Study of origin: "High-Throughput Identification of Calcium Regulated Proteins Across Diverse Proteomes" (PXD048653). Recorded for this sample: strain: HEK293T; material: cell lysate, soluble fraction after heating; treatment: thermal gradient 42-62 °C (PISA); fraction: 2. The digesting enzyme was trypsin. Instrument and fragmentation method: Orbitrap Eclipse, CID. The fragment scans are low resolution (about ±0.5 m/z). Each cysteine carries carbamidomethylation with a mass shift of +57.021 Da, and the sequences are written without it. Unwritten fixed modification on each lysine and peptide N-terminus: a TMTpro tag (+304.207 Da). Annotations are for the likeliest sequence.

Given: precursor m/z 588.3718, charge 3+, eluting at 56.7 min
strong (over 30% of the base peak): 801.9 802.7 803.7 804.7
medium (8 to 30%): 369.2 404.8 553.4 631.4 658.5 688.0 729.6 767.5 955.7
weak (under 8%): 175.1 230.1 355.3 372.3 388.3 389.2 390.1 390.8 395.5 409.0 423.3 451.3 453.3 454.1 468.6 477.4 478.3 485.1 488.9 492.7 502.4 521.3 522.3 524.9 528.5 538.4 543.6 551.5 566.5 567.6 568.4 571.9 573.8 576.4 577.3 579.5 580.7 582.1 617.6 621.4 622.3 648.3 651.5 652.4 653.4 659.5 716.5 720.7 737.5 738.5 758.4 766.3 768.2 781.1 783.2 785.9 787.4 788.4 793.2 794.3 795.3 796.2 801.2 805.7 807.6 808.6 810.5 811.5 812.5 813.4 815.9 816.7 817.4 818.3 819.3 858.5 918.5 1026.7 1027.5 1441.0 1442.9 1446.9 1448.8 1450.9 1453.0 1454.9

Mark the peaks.
369.2 = b1 2+, 372.3 = y3-NH3, 404.8 = b2 2+, 478.3 = y9 2+, 488.9 = b4 2+, 553.4 = b5 2+, 582.1 = b6 2+, 631.4 = b7 2+, 658.5 = y6, 659.5 = y6 isotope, 688.0 = b8 2+, 729.6 = b9-H2O 2+, 738.5 = b9 2+, 787.4 = y7, 788.4 = y7 isotope, 795.3 = b10 2+, 955.7 = y9, 1026.7 = y10, 1027.5 = y10 isotope

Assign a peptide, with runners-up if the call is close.
KAPAEGVLTLR
How sure: very strong

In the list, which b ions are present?
b1, b2, b4, b5, b6, b7, b8, b9 and b10.

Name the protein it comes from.
Epidermal growth factor receptor kinase substrate 8-like protein 2 (EPS8L2, Q9H6S3), residues 295 to 305.